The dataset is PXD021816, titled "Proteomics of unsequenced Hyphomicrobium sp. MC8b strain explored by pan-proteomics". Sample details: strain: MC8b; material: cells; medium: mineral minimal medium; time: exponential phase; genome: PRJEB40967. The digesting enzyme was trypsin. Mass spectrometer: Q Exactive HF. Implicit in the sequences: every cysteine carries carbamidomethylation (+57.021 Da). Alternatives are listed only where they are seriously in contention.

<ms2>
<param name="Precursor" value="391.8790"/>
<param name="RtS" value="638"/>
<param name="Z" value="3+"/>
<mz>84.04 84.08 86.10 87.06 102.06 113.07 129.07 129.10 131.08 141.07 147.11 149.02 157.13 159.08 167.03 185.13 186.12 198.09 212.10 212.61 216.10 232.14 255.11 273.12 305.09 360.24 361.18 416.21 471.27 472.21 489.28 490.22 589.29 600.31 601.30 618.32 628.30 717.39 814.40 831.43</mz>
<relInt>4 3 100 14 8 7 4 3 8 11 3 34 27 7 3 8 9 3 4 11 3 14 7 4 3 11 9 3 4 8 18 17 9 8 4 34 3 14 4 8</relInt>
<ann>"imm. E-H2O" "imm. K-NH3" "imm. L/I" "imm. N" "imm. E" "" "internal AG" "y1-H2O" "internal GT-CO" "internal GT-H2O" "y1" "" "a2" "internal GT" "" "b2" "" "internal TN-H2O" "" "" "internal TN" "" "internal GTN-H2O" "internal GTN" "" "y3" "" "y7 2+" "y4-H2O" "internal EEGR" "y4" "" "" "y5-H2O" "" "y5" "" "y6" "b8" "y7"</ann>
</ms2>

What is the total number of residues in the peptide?
Length: 11 residues.

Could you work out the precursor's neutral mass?
1172.615 Da, calculated as (m/z − 1.00728) × 3.

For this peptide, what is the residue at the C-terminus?
Lysine, written K.

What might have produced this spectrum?
LAGTNVEEGRK (0.99)

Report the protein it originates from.
Succinate--CoA ligase [ADP-forming] subunit beta (sucC, A0A1I7NRW1, Hyphomicrobium facile), residues 348 to 358; number of other genes with the same peptide: 1.

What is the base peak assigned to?
The peak at m/z 86.10 is assigned to imm. L/I, which represents the immonium ion of leucine or isoleucine.

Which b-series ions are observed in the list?
b2 and b8.